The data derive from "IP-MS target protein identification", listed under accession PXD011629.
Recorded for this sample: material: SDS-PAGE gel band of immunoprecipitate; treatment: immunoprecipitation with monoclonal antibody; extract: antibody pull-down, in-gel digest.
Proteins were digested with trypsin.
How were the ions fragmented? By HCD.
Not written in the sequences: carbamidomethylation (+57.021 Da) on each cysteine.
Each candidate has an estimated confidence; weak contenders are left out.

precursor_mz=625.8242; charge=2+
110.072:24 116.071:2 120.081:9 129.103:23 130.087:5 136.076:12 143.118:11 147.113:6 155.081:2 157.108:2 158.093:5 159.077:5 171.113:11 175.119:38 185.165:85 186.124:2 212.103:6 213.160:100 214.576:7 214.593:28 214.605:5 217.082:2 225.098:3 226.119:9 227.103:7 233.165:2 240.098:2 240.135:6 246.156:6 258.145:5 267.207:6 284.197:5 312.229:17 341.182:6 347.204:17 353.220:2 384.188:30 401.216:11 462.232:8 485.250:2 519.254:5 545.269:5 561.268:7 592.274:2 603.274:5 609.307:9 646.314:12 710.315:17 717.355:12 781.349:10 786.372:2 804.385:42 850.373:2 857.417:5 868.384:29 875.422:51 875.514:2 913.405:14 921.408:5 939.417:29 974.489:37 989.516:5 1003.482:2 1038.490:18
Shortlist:
1. VLVASATM(ox)DTAR [firm, 99%]
Mods: oxidation on M8 | Molecular formula: C51H91N15O19S | Precursor mass error: +0.2 ppm | Explained intensity: 69% | Protein's organism: Homo sapiens | Observed mass: 1249.634 Da
Matched peaks:
  143.118 internal VA-CO
  157.108 y1-H2O
  158.093 y1-NH3
  159.077 internal AS
  171.113 internal VA
  175.119 y1
  185.165 a2
  213.160 b2
  217.082 internal DT
  240.135 internal VAS-H2O
  246.156 y2
  258.145 internal VAS
  284.197 internal LVA
  312.229 b3
  347.204 y3
  462.232 y4
  545.269 y5-CH4SO
  646.314 y6-CH4SO
  710.315 y6
  717.355 y7-CH4SO
  781.349 y7
  804.385 y8-CH4SO
  850.373 y8-H2O
  868.384 y8
  875.422 y9-CH4SO
  921.408 y9-H2O
  939.417 y9
  974.489 y10-CH4SO
  1038.490 y10